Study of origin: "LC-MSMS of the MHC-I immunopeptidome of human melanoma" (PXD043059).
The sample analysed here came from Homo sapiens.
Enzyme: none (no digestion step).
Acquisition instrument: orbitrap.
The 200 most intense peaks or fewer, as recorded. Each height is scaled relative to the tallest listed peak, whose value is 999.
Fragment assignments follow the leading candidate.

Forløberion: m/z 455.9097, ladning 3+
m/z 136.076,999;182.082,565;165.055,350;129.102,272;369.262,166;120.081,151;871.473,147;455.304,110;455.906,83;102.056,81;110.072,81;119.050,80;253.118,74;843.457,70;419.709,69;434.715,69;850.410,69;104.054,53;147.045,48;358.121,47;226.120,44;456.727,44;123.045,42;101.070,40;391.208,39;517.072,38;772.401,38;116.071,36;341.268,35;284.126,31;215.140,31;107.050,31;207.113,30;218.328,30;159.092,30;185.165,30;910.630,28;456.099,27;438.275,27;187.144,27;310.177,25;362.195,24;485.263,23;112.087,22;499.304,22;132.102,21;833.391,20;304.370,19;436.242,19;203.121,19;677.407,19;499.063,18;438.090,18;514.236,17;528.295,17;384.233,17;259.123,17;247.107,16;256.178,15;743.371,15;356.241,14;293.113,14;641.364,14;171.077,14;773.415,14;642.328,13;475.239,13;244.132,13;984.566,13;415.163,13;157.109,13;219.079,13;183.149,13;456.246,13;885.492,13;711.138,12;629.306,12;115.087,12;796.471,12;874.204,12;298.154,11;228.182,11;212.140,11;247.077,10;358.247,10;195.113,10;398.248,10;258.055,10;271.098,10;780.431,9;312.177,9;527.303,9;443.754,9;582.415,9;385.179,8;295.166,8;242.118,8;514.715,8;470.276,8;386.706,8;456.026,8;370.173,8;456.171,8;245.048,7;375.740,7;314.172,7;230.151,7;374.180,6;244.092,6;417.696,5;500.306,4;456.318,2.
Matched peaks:
ion	m/z
immonium Y	136.076
y1	182.082
b8	871.473
p(3+)	455.906
immonium E	102.056
y2	253.118
immonium M	104.054
b7	772.401
int(PAD)	284.126
b4-17	438.275
b8(2+)	436.242
int(PADMV)	514.236
b6	641.364
b9	984.566
int(PADM)	415.163
int(DM-28)	219.079
b2-18	212.140
int(DM)	247.077
b3	358.247
b6-18(2+)	312.177
b7(2+)	386.706
int(IEA)	314.172
b2	230.151
Putative IDs:
1. KTKPADMVIEAY, 99%
Mods: none
Chemical formula: C61H100N14O19S
Precursor error: +4.6 ppm
Backbone bonds with an ion: 8 of 11
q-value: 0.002
Source protein: Pyridoxal phosphate homeostasis protein (PLPBP, O94903)
Protein's organism: Homo sapiens